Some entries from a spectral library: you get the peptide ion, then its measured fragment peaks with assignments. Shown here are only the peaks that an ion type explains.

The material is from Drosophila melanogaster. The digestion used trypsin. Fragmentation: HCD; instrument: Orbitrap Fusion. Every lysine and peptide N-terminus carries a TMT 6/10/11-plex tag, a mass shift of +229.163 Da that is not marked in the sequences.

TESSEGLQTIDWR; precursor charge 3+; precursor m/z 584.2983
158.092 31 y1-NH3
159.092 67 Imm-W
175.119 145 y1
229.118 139 int ID
230.170 203 intact tag
331.218 57 b1
344.172 74 y2-NH3
361.198 999 y2
400.706 35 y6-H2O++
432.266 31 a2
460.260 142 b2
476.225 134 y3
519.298 34 a3
529.282 64 b3-H2O
547.293 187 b3
589.309 96 y4
606.330 70 a4
616.314 175 b4-H2O
634.325 223 b4
690.357 260 y5
735.373 114 a5
745.357 32 b5-H2O
763.368 261 b5
792.394 46 a6
800.406 87 y6-H2O
801.387 110 y6-NH3
802.380 76 b6-H2O
818.416 175 y6
820.389 840 b6
905.479 80 a7
933.473 99 b7
Confidence: 99%